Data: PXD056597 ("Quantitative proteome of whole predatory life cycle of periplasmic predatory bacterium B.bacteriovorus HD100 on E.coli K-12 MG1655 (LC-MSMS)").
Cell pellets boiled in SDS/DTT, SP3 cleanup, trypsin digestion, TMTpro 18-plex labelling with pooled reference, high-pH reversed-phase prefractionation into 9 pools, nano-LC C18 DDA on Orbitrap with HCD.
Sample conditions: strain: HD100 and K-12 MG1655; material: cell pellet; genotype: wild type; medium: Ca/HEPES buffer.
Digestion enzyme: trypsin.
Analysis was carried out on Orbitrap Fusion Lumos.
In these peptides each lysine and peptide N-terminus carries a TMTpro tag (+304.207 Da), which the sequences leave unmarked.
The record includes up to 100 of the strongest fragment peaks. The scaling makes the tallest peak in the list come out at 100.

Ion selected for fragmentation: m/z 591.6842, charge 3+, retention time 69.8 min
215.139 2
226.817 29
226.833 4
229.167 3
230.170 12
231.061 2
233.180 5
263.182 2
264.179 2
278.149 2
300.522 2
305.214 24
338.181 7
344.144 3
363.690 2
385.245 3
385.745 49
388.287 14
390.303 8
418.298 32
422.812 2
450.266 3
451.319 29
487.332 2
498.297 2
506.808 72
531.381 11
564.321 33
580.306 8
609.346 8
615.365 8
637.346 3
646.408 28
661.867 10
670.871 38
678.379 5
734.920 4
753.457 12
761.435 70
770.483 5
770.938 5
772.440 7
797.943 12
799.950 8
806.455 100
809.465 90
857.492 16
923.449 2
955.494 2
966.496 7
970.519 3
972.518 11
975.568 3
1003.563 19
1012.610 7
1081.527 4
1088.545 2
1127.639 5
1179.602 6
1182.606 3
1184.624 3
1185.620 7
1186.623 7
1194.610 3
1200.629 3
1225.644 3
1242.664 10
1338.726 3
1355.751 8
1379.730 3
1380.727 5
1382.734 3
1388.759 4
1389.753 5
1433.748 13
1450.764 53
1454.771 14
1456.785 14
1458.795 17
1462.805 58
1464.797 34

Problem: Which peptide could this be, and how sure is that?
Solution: LIDDLEYRK
Estimated probability: 99%

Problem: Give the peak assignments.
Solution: {"cleaved tag": 305.21, "int. IDD": 344.14, "y3++": 385.75, "a1": 390.30, "b1": 418.30, "y4++": 450.27, "y1": 451.32, "y5-NH3++": 498.30, "y5++": 506.81, "b2": 531.38, "y6++": 564.32, "b3": 646.41, "b8++": 661.87, "y8++": 678.38, "y3-NH3": 753.46, "b4": 761.44, "y3": 770.48, "a6": 975.57, "b6": 1003.56, "y5": 1012.61, "y6": 1127.64, "y7-NH3": 1225.64, "y7": 1242.66, "y8-NH3": 1338.73, "y8": 1355.75}

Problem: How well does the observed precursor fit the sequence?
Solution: Calculation gives m/z 591.6849, hence an error of -1.2 ppm.

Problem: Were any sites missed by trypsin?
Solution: 1 (after R8).

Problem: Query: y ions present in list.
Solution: y1, y3, y4, y5, y6, y7 and y8.

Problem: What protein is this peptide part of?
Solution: Lipid-A-disaccharide synthase (lpxB, Q6MMX5), residues 171 to 179.